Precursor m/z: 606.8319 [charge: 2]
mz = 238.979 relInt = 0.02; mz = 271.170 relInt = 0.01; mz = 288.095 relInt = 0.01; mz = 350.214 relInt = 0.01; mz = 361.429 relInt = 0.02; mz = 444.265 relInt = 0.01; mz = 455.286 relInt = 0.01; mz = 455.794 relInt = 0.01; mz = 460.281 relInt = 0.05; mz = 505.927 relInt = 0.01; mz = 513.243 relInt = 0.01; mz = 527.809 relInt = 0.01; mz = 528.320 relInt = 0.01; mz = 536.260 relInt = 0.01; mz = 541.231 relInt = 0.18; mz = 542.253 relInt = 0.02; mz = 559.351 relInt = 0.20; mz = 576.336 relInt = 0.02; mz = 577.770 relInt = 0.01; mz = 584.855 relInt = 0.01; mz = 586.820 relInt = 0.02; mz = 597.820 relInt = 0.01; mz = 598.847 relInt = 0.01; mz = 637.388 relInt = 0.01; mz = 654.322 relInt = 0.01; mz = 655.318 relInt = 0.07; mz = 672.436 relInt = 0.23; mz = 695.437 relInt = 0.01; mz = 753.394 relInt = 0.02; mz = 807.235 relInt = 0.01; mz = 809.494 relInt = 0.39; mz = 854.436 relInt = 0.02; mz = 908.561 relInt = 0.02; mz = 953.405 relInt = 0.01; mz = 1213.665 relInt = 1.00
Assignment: not identified
Measured neutral mass: 1211.649 Da

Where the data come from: Protease: trypsin. Setup: timsTOF Pro, CID.